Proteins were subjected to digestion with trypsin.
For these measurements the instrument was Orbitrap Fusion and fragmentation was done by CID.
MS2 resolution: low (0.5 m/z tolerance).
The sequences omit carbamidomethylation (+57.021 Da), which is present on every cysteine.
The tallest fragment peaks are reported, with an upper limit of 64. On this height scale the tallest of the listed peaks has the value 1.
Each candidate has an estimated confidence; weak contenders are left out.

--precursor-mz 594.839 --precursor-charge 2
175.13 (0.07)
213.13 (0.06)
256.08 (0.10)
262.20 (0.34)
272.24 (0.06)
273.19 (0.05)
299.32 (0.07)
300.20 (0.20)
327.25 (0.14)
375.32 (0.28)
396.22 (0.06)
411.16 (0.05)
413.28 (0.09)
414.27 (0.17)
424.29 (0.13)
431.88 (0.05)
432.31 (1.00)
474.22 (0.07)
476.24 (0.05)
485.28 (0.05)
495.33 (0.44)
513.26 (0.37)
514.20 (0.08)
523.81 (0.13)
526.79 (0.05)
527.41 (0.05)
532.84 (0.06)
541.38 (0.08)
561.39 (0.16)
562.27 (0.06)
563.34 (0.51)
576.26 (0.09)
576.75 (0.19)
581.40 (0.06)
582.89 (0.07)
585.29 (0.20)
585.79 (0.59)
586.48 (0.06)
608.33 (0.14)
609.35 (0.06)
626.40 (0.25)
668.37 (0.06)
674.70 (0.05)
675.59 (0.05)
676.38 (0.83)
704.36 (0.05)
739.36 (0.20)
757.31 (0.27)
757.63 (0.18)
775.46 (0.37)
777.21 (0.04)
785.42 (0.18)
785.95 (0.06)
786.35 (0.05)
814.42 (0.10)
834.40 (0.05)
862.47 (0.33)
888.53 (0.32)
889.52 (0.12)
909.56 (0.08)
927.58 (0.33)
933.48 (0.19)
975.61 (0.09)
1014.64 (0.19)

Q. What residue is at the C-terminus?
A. Arginine [R].

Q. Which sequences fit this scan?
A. {"AALASVIMGLSR": "high"}

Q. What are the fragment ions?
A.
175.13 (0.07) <y1>
213.13 (0.06) <?>
256.08 (0.10) <b3>
262.20 (0.34) <y2>
272.24 (0.06) <?>
273.19 (0.05) <?>
299.32 (0.07) <a4>
300.20 (0.20) <?>
327.25 (0.14) <b4>
375.32 (0.28) <y3>
396.22 (0.06) <b5-H2O>
411.16 (0.05) <?>
413.28 (0.09) <?>
414.27 (0.17) <b5>
424.29 (0.13) <?>
431.88 (0.05) <y8^2+>
432.31 (1.00) <y4>
474.22 (0.07) <?>
476.24 (0.05) <?>
485.28 (0.05) <?>
495.33 (0.44) <b6-H2O>
513.26 (0.37) <b6>
514.20 (0.08) <b6 isotope>
523.81 (0.13) <y10^2+>
526.79 (0.05) <?>
527.41 (0.05) <?>
532.84 (0.06) <?>
541.38 (0.08) <?>
561.39 (0.16) <?>
562.27 (0.06) <?>
563.34 (0.51) <y5>
576.26 (0.09) <?>
576.75 (0.19) <?>
581.40 (0.06) <?>
582.89 (0.07) <?>
585.29 (0.20) <?>
585.79 (0.59) <prec-H2O^2+>
586.48 (0.06) <?>
608.33 (0.14) <b7-H2O>
609.35 (0.06) <b7-H2O isotope>
626.40 (0.25) <b7>
668.37 (0.06) <?>
674.70 (0.05) <?>
675.59 (0.05) <?>
676.38 (0.83) <y6>
704.36 (0.05) <?>
739.36 (0.20) <b8-H2O>
757.31 (0.27) <?>
757.63 (0.18) <?>
775.46 (0.37) <y7>
777.21 (0.04) <?>
785.42 (0.18) <?>
785.95 (0.06) <?>
786.35 (0.05) <?>
814.42 (0.10) <b9>
834.40 (0.05) <?>
862.47 (0.33) <y8>
888.53 (0.32) <?>
889.52 (0.12) <?>
909.56 (0.08) <b10-H2O>
927.58 (0.33) <b10>
933.48 (0.19) <y9>
975.61 (0.09) <?>
1014.64 (0.19) <b11>

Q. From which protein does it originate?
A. Phosphatase PP2A regulatory subunit A/Splicing factor 3B subunit 1-like HEAT repeat domain-containing protein (AB1Y20_015102, A0AB34K1J9), residues 340 to 351.

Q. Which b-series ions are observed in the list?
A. b3, b4, b5, b6, b7, b9, b10 and b11.

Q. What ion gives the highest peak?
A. It is y4 at m/z 432.31: the last 4 residues (GLSR), charge 1+.